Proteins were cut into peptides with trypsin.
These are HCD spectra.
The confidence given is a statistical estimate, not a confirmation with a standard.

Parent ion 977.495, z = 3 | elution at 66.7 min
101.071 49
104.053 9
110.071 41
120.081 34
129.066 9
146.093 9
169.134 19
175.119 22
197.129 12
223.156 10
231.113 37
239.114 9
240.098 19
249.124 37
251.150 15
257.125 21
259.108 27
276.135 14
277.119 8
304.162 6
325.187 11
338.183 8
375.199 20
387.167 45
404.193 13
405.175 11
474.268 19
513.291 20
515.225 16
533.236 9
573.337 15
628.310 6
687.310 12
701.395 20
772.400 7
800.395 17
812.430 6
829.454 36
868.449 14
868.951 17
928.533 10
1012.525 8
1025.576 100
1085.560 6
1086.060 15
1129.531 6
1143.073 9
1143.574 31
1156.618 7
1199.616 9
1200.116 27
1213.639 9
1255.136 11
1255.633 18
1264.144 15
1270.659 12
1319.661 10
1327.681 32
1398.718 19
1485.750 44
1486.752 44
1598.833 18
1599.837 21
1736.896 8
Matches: {"EFQQLDFSSLHLSAGGGMPVQQVVAER": "90%"}
Modifications: none; Molecular formula: C128H200N36O41S; Share of listed intensity explained: 82%; Bond coverage: 21 of 26; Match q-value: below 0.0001; Precursor neutral mass: 2929.463 Da
Peak annotations:
1025.576: y9
101.071: imm. Q
387.167: b3-H2O
1486.752: y15 iso1
1485.750: y15
110.071: imm. H
249.124: a2
829.454: y7
120.081: imm. F
1327.681: y13
259.108: b2-H2O
175.119: y1
257.125: int. QQ
1599.837: y16 iso1
701.395: y6
513.291: y9++
375.199: y3
169.134: int. PV-CO
1398.718: y14
474.268: y4
1255.633: y24-NH3++ iso1
1598.833: y16
868.951: y17++ iso1
515.225: b4-H2O
573.337: y5
1086.060: y21++ iso1
251.150: int. LH
276.135: int. FQ
868.449: y17++
404.193: int. FQQ
197.129: int. PV
1270.659: y12
325.187: int. PVQ
405.175: b3
1255.136: y24-NH3++
223.156: int. LH-CO
1199.616: y23++
129.066: int. AG
1143.073: y22++
104.053: imm. M
1213.639: y11
533.236: b4
277.119: b2
338.183: int. SLH
1156.618: y10
628.310: b5-H2O
1085.560: y21++
812.430: y7-NH3
304.162: y2